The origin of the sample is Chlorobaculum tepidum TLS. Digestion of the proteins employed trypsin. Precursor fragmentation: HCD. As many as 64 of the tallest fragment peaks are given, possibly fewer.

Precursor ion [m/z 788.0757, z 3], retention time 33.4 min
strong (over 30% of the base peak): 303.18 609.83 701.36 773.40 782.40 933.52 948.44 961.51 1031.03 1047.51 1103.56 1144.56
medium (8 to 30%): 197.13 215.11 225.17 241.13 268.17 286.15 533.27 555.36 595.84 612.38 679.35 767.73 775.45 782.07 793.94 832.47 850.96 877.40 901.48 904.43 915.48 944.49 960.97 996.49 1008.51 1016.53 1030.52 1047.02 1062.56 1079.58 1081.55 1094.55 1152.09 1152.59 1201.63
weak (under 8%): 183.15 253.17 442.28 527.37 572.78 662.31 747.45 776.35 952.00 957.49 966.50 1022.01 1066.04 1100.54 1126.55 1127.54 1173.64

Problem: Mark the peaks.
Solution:
  197.13 PV internal
  215.11 y2-NH3
  253.17 b2-NH3
  268.17 PVA internal
  286.15 y3-NH3
  303.18 y3
  442.28 b4
  527.37 a5
  533.27 y5
  555.36 b5
  572.78 y11++
  609.83 b11++
  612.38 b6
  662.31 y6
  701.36 y13++
  747.45 a7
  775.45 b7
  776.35 y7
  782.07 p-H2O+++
  782.40 p-NH3+++
  793.94 b15++
  832.47 b8
  850.96 b16++
  877.40 y8
  904.43 y17++
  915.48 b17++
  933.52 a9
  944.49 b9-NH3
  948.44 y9
  957.49 b18-NH3++
  960.97 y18++
  961.51 b9
  996.49 y19++
  1022.01 b19-NH3++
  1030.52 b19++
  1031.03 b19++ M+1
  1047.02 y20++
  1047.51 y10
  1062.56 b10
  1066.04 b20++
  1094.55 b21++
  1103.56 y21++
  1126.55 y11-H2O
  1127.54 y11-NH3
  1144.56 y11
  1201.63 b11-NH3

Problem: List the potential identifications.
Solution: RLTAIGYGETRPVATNETEAGR
ID confidence: high, 99%

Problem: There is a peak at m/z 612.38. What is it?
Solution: The ion b6 gives the peak at m/z 612.38; it corresponds to the first 6 residues (RLTAIG), charge 1+.

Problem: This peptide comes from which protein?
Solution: OmpA family protein (CT1353, Q8KCR0), residues 183 to 204.